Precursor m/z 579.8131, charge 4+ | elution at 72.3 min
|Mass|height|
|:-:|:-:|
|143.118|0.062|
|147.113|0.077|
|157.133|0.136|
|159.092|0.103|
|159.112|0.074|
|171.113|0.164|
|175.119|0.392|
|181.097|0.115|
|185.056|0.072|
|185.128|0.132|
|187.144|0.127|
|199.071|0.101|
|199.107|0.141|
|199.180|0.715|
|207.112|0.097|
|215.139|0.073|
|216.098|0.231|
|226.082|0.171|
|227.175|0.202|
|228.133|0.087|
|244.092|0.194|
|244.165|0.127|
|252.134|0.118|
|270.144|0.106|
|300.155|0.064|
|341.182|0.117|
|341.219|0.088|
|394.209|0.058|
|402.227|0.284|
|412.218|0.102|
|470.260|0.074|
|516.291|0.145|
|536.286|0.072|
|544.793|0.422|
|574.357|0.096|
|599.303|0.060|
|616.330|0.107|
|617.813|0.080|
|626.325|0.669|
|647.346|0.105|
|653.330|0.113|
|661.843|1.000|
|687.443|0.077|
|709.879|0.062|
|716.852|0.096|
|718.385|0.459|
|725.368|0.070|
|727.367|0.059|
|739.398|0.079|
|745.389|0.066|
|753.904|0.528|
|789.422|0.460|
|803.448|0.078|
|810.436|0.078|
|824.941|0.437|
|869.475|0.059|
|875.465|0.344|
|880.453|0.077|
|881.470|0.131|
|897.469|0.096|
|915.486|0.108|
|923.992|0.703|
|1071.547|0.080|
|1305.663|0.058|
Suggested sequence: IINEPTAAAIAYGLDRTGKGER
Confidence: 0.99
Modifications: none | Bond coverage: 15 of 21 | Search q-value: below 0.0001 | Species: Equus caballus | Order not shown by the fragments: G13-D15, T17-K19, G20-E21
Annotated peaks:
- 175.119: y1
- 181.097: y3++
- 647.346: y6
- 803.448: y7
- 402.227: y7++
- 544.793: y10++
- 626.325: y11++
- 661.843: y12++
- 718.385: y13++
- 753.904: y14++
- 789.422: y15++
- 824.941: y16++
- 875.465: y17++
- 923.992: y18++
- 616.330: y18+++
- 227.175: b2
- 341.219: b3
- 470.260: b4
- 739.398: b7
- 810.436: b8
- 881.470: b9
- 536.286: y10-NH3++
- 617.813: y11-NH3++
- 1305.663: y12-NH3
- 653.330: y12-NH3++
- 709.879: y13-NH3++
- 745.389: y14-NH3++
- 915.486: y18-NH3++
- 199.180: a2
- 143.118: internal-GL-CO
- 157.133: internal-AI-CO
- 171.113: internal-GL
- 185.128: internal-AI
- 199.107: internal-PT
- 216.098: internal-NE-CO
- 226.082: internal-NE-H2O
- 228.133: internal-IN
- 244.092: internal-NE
- 252.134: internal-PTA-H2O
- 270.144: internal-PTA
- 341.182: internal-PTAA
- 412.218: internal-PTAAA

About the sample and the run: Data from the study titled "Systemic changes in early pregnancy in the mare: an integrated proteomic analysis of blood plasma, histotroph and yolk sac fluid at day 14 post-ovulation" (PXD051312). Sample species: Equus caballus. Cleavage enzyme: trypsin. Fragmentation type: HCD.